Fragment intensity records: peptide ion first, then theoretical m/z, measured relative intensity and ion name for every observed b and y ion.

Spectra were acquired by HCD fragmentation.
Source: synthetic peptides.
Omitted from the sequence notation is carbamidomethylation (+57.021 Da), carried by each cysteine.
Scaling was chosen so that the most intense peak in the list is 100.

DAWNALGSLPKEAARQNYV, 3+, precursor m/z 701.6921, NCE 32
• (865.963,100.0) y16++
• (588.312,92.0) y10++
• (773.423,82.0) y14++
• (808.941,79.0) y15++
• (716.881,78.0) y13++
• (1175.617,75.0) y10
• (950.469,39.0) y8
• (373.151,33.0) b3
• (187.071,30.0) b2
• (558.231,30.0) b5
• (821.426,23.0) y7
• (959.003,21.0) y17++
• (750.389,20.0) y6
• (644.854,17.0) y11++
• (487.194,14.0) b4
• (688.370,12.0) y12++
• (679.352,11.0) y5
• (281.150,9.0) y2
• (539.786,9.0) y9++
• (1078.564,8.0) y9
• (118.086,7.0) y1
• (1288.701,3.0) y11
• (523.251,2.0) y4
• (671.315,2.0) b6
• (1432.754,2.0) y13
• (395.193,1.0) y3
• (790.913,1.0) b15++

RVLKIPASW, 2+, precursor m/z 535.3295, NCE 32
• (610.440,100.0) b5
• (292.129,84.0) y2
• (460.219,69.0) y4
• (433.285,44.0) b8++
• (389.769,41.0) b7++
• (205.097,39.0) y1
• (497.356,37.0) b4
• (778.530,35.0) b7
• (354.250,13.0) b6++
• (865.562,12.0) b8
• (369.261,8.0) b3
• (363.166,6.0) y3
• (573.303,6.0) y5
• (305.724,4.0) b5++
• (256.177,2.0) b2
• (707.493,2.0) b6

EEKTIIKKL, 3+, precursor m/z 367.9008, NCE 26
• (485.800,100.0) b8++
• (388.292,59.0) y3
• (260.197,42.0) y2
• (501.376,40.0) y4
• (251.192,16.0) y4++
• (422.305,10.0) y7++
• (358.257,5.0) y6++
• (132.102,4.0) y1
• (488.235,4.0) b4
• (715.508,4.0) y6
• (307.734,3.0) y5++
• (601.319,3.0) b5
• (614.460,3.0) y5
• (387.187,2.0) b3
• (421.753,2.0) b7++
• (842.498,2.0) b7
• (259.092,1.0) b2

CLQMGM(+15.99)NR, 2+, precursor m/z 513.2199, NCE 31
• (752.318,100.0) y6
• (624.259,66.0) y5
• (493.219,47.0) y4
• (274.122,44.0) b2
• (402.181,35.0) b3
• (865.402,7.0) y7
• (289.162,5.0) y2
• (175.119,4.0) y1
• (436.197,4.0) y3
• (533.221,4.0) b4
• (376.663,3.0) y6++
• (433.205,2.0) y7++

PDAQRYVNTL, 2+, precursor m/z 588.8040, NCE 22
• (523.257,100.0) b9++
• (830.416,41.0) b7
• (472.733,40.0) b8++
• (944.458,29.0) b8
• (233.150,26.0) y2
• (964.521,19.0) y8
• (347.193,16.0) y3
• (213.087,14.0) b2
• (1079.548,12.0) y9
• (731.347,8.0) b6
• (568.284,6.0) b5
• (893.484,6.0) y7
• (1045.506,6.0) b9
• (284.124,5.0) b3
• (415.711,5.0) b7++
• (765.425,5.0) y6
• (412.183,4.0) b4
• (132.102,3.0) y1
• (446.261,3.0) y4
• (609.324,2.0) y5
• (366.177,1.0) b6++